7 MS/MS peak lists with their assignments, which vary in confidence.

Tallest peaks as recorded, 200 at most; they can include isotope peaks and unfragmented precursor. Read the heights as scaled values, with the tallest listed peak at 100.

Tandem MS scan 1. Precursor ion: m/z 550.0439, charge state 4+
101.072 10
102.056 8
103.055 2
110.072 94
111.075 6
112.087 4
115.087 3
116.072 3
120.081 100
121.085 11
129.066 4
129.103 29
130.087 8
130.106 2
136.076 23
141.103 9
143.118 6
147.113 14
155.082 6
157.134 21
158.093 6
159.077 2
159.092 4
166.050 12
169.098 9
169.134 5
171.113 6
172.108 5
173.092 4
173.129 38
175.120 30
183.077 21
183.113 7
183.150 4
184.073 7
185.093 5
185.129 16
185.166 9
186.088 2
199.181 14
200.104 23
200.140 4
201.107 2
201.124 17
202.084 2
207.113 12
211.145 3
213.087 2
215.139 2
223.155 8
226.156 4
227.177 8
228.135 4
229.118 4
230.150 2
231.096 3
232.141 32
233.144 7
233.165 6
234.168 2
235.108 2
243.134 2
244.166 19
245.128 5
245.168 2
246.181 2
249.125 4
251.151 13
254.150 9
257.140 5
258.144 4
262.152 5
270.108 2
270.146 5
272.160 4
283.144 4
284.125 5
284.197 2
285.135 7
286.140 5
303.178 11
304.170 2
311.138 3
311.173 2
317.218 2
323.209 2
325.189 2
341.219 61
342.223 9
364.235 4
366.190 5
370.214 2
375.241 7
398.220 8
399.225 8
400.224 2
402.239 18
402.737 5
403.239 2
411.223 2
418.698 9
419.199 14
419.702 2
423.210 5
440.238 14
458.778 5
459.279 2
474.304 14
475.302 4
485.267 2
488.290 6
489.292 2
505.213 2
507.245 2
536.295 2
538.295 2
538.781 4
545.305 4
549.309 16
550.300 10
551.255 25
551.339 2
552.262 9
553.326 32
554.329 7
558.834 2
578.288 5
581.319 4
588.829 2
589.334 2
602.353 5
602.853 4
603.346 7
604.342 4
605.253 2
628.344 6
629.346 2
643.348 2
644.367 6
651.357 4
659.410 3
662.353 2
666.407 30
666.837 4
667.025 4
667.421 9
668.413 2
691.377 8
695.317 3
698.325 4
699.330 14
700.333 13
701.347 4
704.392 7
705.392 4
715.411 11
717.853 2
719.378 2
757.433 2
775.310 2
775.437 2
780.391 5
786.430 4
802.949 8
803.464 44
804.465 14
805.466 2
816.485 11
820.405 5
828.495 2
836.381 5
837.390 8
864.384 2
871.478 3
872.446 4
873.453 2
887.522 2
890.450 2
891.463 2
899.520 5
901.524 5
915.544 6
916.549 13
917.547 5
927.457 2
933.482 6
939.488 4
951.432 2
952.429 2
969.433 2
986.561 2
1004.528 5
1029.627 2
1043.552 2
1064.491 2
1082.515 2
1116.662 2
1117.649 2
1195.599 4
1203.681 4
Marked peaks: 175.120 = y1 +R; 303.178 = y2 +Q; 440.238 = y3 +H; 553.326 = y4 +L; 666.407 = y5 +I; 803.464 = y6 +H; 402.239 = y6²⁺; 916.549 = y7 +L; 458.778 = y7²⁺; 1029.627 = y8 +L; 1116.662 = y9 +S; 558.834 = y9²⁺; 602.353 = y10²⁺ +S; 802.949 = y15²⁺; 871.478 = y16²⁺ +H; 581.319 = y16³⁺; 200.104 = b2 +AQ; 158.093 = y1-NH3; 423.210 = y3-NH3; 536.295 = y4-NH3; 899.520 = y7-NH3; 183.077 = b2-NH3; 311.138 = b4-NH3; 939.488 = b19-NH3²⁺; 172.108 = a2; 184.073 = internal-GGS-H2O; 202.084 = internal-GGS; 364.235 = internal-LLH; 101.072 = imm(Q); 110.072 = imm(H); 112.087 = imm(R-NH3); 111.075 = imm(H) iso1; 201.107 = b2 iso1; 402.737 = y6²⁺ iso1; 403.239 = y6²⁺ iso2; 459.279 = y7²⁺ iso1; 554.329 = y4 iso1; 602.853 = y10²⁺ iso1; 804.465 = y6 iso1; 805.466 = y6 iso2; 917.547 = y7 iso1
Interpretation: AQAGQHGGSSLSSLLHILHQR (0.99)
Modified residues: none
Monoisotopic mass: 2196.1512 Da
Bond coverage: 13 of 20
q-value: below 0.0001
Neutral mass: 2196.146 Da
Residues whose order the peaks leave open: A1-Q2, A3-Q5, G7-L11

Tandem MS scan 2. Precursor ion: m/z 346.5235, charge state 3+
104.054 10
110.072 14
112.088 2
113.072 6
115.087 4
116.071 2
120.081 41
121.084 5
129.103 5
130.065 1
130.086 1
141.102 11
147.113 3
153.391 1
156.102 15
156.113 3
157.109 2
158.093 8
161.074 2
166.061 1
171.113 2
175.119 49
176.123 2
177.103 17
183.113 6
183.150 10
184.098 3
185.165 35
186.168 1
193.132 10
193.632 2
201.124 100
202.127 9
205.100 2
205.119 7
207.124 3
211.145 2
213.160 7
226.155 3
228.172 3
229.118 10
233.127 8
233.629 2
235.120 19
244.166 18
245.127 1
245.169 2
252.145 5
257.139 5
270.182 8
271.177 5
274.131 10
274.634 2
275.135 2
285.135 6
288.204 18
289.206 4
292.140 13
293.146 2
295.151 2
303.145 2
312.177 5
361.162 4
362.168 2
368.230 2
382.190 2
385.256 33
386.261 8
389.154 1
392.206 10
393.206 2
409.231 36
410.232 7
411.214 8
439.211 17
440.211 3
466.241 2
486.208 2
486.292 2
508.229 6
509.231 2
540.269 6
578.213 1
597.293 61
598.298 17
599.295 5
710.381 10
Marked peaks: 175.119 = y1 +R; 312.177 = y2 +H; 409.231 = y3 +P; 205.119 = y3²⁺; 540.269 = y4 +M; 597.293 = y5 +G; 710.381 = y6 +I; 229.118 = b2 +DI; 157.109 = y1-H2O; 158.093 = y1-NH3; 295.151 = y2-NH3; 392.206 = y3-NH3; 201.124 = a2; 171.113 = internal-IG; 185.165 = internal-IV-CO; 207.124 = internal-PH-CO; 213.160 = internal-IV; 235.120 = internal-PH; 270.182 = internal-VIG; 104.054 = imm(M); 110.072 = imm(H); 112.088 = imm(R-NH3); 176.123 = y1 iso1; 186.168 = internal-IV-CO iso1; 202.127 = a2 iso1; 393.206 = y3-NH3 iso1; 410.232 = y3 iso1; 598.298 = y5 iso1
Interpretation: DIVIGMPHR (0.99)
Modified residues: none
Monoisotopic mass: 1036.5488 Da
Bond coverage: 7 of 8
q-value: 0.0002
Neutral mass: 1036.549 Da
Residues whose order the peaks leave open: D1-I2

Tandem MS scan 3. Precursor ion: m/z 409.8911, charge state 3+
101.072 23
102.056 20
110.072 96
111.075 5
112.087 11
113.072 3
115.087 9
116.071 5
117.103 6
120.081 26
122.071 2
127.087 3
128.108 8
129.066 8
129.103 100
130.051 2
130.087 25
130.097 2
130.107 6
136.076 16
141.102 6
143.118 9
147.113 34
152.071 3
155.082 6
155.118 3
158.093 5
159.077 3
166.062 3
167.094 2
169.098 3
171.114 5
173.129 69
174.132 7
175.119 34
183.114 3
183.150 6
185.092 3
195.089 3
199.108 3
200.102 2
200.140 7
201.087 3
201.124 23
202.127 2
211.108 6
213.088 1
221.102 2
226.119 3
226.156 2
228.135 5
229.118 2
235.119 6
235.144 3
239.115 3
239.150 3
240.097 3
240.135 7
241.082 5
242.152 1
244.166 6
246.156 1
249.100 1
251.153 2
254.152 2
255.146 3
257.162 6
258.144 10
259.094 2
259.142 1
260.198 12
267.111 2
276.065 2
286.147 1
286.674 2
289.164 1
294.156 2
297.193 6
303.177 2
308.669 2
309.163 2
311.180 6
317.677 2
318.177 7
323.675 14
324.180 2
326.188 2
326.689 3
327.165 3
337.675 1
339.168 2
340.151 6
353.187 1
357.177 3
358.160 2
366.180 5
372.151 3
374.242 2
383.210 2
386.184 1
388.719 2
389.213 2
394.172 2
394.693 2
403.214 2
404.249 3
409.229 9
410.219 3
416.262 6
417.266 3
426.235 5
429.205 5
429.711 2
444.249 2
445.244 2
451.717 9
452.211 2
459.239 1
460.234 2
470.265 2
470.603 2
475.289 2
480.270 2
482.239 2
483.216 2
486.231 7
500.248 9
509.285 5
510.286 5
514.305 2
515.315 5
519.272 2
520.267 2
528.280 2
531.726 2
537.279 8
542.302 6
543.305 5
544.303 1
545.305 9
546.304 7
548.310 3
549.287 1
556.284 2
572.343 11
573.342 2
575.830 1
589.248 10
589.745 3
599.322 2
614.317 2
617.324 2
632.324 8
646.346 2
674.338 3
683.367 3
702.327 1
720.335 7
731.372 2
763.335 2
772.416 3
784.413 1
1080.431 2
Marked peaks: 147.113 = y1 +K; 404.249 = y3 +KE; 475.289 = y4 +A; 572.343 = y5 +P; 286.674 = y5²⁺; 772.416 = y7 +AE; 228.135 = b2 +VQ; 357.177 = b3 +E; 129.103 = y1-H2O; 130.087 = y1-NH3; 258.144 = y2-H2O; 683.367 = y6-H2O; 556.284 = y10-NH3²⁺; 211.108 = b2-NH3; 339.168 = b3-H2O; 340.151 = b3-NH3; 200.140 = a2; 101.072 = imm(Q); 102.056 = imm(E); 573.342 = y5 iso1
Interpretation: VQEVAEPAKEK (0.90)
Modified residues: none
Monoisotopic mass: 1226.6507 Da
Bond coverage: 7 of 10
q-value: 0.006
Neutral mass: 1226.651 Da
Residues whose order the peaks leave open: V1-Q2, A5-E6, K9-E10

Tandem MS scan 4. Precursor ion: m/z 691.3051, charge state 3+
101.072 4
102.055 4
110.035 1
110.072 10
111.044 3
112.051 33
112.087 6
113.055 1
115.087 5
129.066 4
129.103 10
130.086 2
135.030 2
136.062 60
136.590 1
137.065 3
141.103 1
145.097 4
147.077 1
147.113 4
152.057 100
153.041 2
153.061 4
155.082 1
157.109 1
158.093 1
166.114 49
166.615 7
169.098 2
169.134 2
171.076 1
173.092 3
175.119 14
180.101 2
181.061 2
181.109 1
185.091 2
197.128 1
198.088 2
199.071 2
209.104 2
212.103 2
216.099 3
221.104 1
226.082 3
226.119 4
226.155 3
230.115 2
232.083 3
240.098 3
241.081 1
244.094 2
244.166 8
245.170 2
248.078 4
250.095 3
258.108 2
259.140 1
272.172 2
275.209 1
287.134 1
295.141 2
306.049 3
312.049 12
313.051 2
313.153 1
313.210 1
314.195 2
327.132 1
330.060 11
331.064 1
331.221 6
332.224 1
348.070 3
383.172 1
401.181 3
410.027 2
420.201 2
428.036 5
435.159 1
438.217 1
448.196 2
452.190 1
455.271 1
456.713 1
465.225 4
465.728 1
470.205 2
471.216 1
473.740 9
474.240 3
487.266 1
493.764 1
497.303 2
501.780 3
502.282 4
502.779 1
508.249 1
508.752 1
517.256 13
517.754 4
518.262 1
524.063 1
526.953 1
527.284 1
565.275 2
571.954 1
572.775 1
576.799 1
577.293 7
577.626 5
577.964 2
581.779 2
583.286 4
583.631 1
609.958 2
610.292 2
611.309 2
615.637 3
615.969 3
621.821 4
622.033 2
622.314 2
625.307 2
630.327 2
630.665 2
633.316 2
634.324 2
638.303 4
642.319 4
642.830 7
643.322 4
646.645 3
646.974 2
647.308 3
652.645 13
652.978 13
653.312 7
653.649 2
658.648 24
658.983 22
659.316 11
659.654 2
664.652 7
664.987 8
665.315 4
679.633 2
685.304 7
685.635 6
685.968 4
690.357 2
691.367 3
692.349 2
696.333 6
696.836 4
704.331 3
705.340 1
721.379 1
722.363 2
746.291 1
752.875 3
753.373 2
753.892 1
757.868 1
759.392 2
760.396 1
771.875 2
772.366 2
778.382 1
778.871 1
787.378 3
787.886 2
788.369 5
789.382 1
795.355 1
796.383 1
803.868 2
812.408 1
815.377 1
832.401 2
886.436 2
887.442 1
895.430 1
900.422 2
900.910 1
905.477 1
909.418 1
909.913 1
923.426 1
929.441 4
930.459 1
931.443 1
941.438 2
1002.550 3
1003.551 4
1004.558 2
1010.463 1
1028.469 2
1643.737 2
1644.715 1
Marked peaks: 175.119 = y1 +R; 331.221 = y2 +R; 166.114 = y2²⁺; 634.324 = y5 +STD; 473.740 = y8²⁺ +PQS; 517.256 = y9²⁺ +S; 581.779 = y10²⁺ +E; 696.333 = y12²⁺ +TQ; 752.875 = y13²⁺ +I; 401.181 = b3 +EDR; 157.109 = y1-H2O; 158.093 = y1-NH3; 313.210 = y2-H2O; 314.195 = y2-NH3; 704.331 = y6-NH3; 832.401 = y7-NH3; 929.441 = y8-NH3; 465.225 = y8-NH3²⁺; 508.249 = y9-H2O²⁺; 572.775 = y10-H2O²⁺; 787.378 = y14-H3PO4²⁺; 383.172 = b3-H2O; 470.205 = b4-H3PO4; 583.286 = b5-H3PO4; 941.438 = b8-H3PO4; 471.216 = b8-H3PO4²⁺; 1028.469 = b9-H3PO4; 1643.737 = b15-H3PO4; 900.422 = b16-H3PO4²⁺; 102.055 = a1; 658.648 = parent-H3PO4³⁺; 685.304 = parent-H2O³⁺; 295.141 = internal-SPQ-H2O; 313.153 = internal-SPQ; 101.072 = imm(Q); 112.087 = imm(R-NH3); 166.615 = y2²⁺ iso1; 332.224 = y2 iso1; 465.728 = y8-NH3²⁺ iso1; 474.240 = y8²⁺ iso1; 508.752 = y9-H2O²⁺ iso1; 517.754 = y9²⁺ iso1; 658.983 = parent-H3PO4³⁺ iso1; 659.316 = parent-H3PO4³⁺ iso2; 659.654 = parent-H3PO4³⁺ iso3; 685.635 = parent-H2O³⁺ iso1; 685.968 = parent-H2O³⁺ iso2; 696.836 = y12²⁺ iso1; 705.340 = y6-NH3 iso1; 753.373 = y13²⁺ iso1; 787.886 = y14-H3PO4²⁺ iso1
Interpretation: EDRS[+79.9663]ITQESPQSSTDRR (0.99)
Modified residues: phosphorylation on S4
Monoisotopic mass: 2070.8968 Da
Bond coverage: 9 of 16
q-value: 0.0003
Neutral mass: 2070.893 Da
Residues whose order the peaks leave open: E1-R3, T6-Q7, P10-S12, S13-D15

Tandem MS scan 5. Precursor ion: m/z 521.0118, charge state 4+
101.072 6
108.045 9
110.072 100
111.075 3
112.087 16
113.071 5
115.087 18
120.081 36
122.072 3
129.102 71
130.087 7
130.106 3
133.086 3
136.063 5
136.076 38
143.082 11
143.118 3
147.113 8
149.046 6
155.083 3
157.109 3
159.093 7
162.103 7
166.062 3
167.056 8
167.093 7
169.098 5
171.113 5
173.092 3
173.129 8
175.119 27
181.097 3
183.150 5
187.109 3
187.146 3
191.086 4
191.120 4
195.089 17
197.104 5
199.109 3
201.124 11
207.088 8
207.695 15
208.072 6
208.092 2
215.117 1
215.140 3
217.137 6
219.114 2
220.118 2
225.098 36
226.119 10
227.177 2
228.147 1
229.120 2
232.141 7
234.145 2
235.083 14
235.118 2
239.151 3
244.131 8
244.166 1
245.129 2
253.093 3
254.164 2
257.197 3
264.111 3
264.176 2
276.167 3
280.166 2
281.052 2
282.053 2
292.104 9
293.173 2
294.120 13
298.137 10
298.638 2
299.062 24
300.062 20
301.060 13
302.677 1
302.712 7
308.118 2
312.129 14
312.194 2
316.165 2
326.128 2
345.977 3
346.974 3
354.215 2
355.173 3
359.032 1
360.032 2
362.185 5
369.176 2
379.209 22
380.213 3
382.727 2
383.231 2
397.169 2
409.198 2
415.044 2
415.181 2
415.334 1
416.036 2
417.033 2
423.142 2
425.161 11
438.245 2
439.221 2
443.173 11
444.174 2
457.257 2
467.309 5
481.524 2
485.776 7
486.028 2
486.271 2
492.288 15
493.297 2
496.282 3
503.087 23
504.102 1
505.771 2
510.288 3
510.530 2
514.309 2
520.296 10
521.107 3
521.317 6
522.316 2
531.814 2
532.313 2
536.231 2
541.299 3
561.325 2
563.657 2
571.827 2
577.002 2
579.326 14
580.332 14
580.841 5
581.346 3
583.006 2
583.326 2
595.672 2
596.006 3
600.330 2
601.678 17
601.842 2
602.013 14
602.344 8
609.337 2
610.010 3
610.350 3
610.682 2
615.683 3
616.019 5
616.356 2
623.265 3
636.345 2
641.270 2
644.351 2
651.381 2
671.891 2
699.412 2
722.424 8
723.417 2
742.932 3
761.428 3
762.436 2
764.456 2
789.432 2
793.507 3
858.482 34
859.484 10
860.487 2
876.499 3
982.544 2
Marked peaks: 175.119 = y1 +R; 232.141 = y2 +G; 379.209 = y3 +F; 492.288 = y4 +L; 579.326 = y5 +S; 362.185 = y9³⁺; 225.098 = b2 +SH; 312.129 = b3 +S; 443.173 = b4 +M; 641.270 = b6 +PT; 157.109 = y1-H2O; 215.117 = y2-NH3; 761.428 = y7-H3PO4; 858.482 = y8-H3PO4; 671.891 = y12-H3PO4²⁺; 722.424 = y13-H3PO4²⁺; 207.088 = b2-H2O; 294.120 = b3-H2O; 425.161 = b4-H2O; 623.265 = b6-H2O; 197.104 = a2; 312.194 = internal-PTL; 110.072 = imm(H); 112.087 = imm(R-NH3); 120.081 = imm(F); 111.075 = imm(H) iso1; 208.092 = b2-H2O iso1; 380.213 = y3 iso1; 444.174 = b4 iso1; 762.436 = y7-H3PO4 iso1; 859.484 = y8-H3PO4 iso1; 860.487 = y8-H3PO4 iso2
Interpretation: SHSMPTLDKKPS[+79.9663]ISLFGR (0.90); SHSMPT[+79.9663]LDKKPSISLFGR (0.10)
Localization is not certain.
Modified residues: phosphorylation on S12
Monoisotopic mass: 2080.0177 Da
Bond coverage: 10 of 17
Neutral mass: 2080.018 Da
Residues whose order the peaks leave open: S1-H2, P5-T6, L7-K9, K10-I13

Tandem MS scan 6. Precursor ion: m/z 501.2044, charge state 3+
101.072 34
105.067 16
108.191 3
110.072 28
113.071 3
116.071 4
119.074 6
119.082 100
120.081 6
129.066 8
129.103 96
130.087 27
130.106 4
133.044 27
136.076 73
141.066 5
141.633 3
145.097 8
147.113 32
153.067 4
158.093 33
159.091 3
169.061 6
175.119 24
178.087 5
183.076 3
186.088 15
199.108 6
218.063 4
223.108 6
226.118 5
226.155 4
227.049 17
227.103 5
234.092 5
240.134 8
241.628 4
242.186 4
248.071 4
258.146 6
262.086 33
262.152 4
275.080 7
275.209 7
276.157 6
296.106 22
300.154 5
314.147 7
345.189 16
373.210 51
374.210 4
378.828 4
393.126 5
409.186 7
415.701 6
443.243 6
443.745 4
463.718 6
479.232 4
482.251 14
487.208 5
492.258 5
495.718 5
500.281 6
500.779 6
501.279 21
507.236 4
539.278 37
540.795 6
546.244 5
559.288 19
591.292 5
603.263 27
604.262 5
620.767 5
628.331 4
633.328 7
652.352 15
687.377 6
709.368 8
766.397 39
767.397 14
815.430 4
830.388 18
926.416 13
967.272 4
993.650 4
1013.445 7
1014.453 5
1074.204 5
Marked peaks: 175.119 = y1 +R; 262.152 = y2 +S; 409.186 = y3 +M[+15.9949]; 546.244 = y4 +H; 603.263 = y5 +G; 830.388 = y8 +GGI; 415.701 = y8²⁺; 495.718 = y9²⁺ +C[+57.0215]; 620.767 = y11²⁺ +YS; 262.086 = b2 +TC[+57.0215]; 158.093 = y1-NH3; 345.189 = y3-CH4SO; 482.251 = y4-CH4SO; 652.352 = y6-CH4SO; 766.397 = y8-CH4SO; 463.718 = y9-CH4SO²⁺; 487.208 = y9-NH3²⁺; 234.092 = a2; 275.080 = internal-C[+57.0215]GG; 110.072 = imm(H); 133.044 = imm(C(cam)); 136.076 = imm(Y); 604.262 = y5 iso1; 767.397 = y8-CH4SO iso1
Interpretation: TC[+57.0215]YSC[+57.0215]GGIGHM[+15.9949]SR (0.99)
Modified residues: carbamidomethylation on C2, carbamidomethylation on C5 and oxidation on M11
Monoisotopic mass: 1500.5908 Da
Bond coverage: 8 of 12
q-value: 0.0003
Neutral mass: 1500.591 Da
Residues whose order the peaks leave open: T1-C2, Y3-S4, G6-I8

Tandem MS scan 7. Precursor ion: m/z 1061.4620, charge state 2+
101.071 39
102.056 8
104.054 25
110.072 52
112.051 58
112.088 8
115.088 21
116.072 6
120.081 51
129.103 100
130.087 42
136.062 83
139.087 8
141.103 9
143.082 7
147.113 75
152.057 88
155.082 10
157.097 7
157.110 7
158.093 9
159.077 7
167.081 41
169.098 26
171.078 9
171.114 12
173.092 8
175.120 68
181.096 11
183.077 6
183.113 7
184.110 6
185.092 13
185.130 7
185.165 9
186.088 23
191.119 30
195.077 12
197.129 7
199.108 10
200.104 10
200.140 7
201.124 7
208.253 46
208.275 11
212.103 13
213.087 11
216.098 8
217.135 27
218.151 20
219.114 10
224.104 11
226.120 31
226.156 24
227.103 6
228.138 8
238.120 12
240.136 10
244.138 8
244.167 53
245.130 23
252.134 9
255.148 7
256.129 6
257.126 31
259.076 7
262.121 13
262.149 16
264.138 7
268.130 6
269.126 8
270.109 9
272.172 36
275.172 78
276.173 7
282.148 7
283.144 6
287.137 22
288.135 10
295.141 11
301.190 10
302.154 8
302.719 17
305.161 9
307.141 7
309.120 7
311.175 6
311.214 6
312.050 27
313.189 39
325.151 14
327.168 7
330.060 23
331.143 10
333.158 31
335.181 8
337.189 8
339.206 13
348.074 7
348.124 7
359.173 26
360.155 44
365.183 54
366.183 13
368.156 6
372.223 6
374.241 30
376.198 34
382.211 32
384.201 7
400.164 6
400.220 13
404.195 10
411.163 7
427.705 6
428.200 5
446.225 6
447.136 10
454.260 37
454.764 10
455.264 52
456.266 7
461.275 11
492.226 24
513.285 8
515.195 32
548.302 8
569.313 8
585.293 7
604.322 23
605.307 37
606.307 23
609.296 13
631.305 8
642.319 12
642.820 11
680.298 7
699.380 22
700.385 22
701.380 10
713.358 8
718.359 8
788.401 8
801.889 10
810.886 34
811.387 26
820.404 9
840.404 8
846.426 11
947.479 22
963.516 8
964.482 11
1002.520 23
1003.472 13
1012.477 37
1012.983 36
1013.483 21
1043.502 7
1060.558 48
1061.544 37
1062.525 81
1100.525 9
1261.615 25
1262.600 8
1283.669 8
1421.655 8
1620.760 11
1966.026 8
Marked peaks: 147.113 = y1 +K; 218.151 = y2 +A; 275.172 = y3 +G; 374.241 = y4 +V; 461.275 = y5 +S; 1100.525 = y10; 680.298 = y13²⁺ +GSD; 219.114 = b2 +AF; 333.158 = b4 +GG; 404.195 = b5 +A; 129.103 = y1-H2O; 130.087 = y1-NH3; 200.140 = y2-H2O; 201.124 = y2-NH3; 1261.615 = y13-H3PO4; 1620.760 = y16-H3PO4; 810.886 = y16-H3PO4²⁺; 191.119 = a2; 305.161 = a4; 376.198 = a5; 1012.477 = parent-H3PO4²⁺; 186.088 = internal-GGA; 226.120 = internal-GAP; 262.121 = internal-FGG; 283.144 = internal-GGAP; 360.155 = internal-PFD; 101.071 = imm(Q); 112.088 = imm(R-NH3); 120.081 = imm(F); 276.173 = y3 iso1; 811.387 = y16-H3PO4²⁺ iso1; 1012.983 = parent-H3PO4²⁺ iso1; 1013.483 = parent-H3PO4²⁺ iso2
Interpretation: AFGGAPFDGSDRSQTS[+79.9663]SVGAK (0.35); AFGGAPFDGSDRS[+79.9663]QTSSVGAK (0.30); AFGGAPFDGSDRSQT[+79.9663]SSVGAK (0.25)
Localization is not certain.
Neutral mass: 2120.909 Da

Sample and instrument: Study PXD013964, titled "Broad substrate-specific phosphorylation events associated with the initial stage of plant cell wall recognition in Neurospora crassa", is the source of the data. Source species: Neurospora crassa. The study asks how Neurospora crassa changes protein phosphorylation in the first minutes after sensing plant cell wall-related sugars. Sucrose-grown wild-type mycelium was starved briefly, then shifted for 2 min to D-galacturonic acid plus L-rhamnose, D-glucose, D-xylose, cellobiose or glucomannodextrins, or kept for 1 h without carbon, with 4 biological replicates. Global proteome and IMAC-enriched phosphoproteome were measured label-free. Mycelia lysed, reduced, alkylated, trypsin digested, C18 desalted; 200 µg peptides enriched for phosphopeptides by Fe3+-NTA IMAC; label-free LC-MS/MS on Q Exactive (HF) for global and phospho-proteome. Digest: trypsin.